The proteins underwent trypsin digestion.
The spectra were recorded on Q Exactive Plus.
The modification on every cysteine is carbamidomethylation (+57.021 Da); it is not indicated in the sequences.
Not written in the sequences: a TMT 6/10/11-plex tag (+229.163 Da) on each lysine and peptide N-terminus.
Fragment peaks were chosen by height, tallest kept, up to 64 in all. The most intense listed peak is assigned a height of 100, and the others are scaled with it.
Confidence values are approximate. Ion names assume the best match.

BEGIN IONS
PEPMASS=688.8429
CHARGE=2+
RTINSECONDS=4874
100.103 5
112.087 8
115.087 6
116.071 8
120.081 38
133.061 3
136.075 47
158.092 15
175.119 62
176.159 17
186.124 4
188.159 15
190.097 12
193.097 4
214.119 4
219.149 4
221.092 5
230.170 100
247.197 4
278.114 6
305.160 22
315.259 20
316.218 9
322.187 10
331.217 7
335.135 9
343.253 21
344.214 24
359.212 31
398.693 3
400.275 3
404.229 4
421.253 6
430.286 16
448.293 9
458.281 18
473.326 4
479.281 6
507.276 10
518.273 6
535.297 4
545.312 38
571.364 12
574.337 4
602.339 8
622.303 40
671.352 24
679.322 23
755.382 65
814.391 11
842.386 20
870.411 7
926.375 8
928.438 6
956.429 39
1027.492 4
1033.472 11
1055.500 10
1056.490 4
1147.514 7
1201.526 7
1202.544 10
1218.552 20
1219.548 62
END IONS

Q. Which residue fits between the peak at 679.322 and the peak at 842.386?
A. gap=163.064; residue=tyrosine (Y); residue mass=163.063

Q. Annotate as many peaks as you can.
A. 175.119 = y1 +R, 322.187 = y2 +F, 421.253 = y3 +V, 535.297 = y4 +N, 755.382 = y6 +GY, 870.411 = y7 +D, 1033.472 = y8 +Y, 344.214 = b1 +N, 507.276 = b2 +Y, 622.303 = b3 +D, 679.322 = b4 +G, 842.386 = b5 +Y, 956.429 = b6 +N, 1055.500 = b7 +V, 158.092 = y1-NH3, 305.160 = y2-NH3, 404.229 = y3-NH3, 518.273 = y4-NH3, 316.218 = a1, 479.281 = a2, 814.391 = a5, 928.438 = a6, 186.124 = internal-NV-CO, 193.097 = internal-GY-CO, 214.119 = internal-NV, 221.092 = internal-GY, 278.114 = internal-YN, 335.135 = internal-GYN, 112.087 = R-NH3 immonium, 120.081 = F immonium, 136.075 = Y immonium, 230.170 = intact tag

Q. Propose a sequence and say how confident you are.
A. NYDGYNVFR
Match probability: 0.99
Next best: -

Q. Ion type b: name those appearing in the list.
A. b1, b2, b3, b4, b5, b6 and b7.

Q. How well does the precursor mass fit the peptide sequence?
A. Theory gives m/z 688.8435; the error is then -0.8 ppm.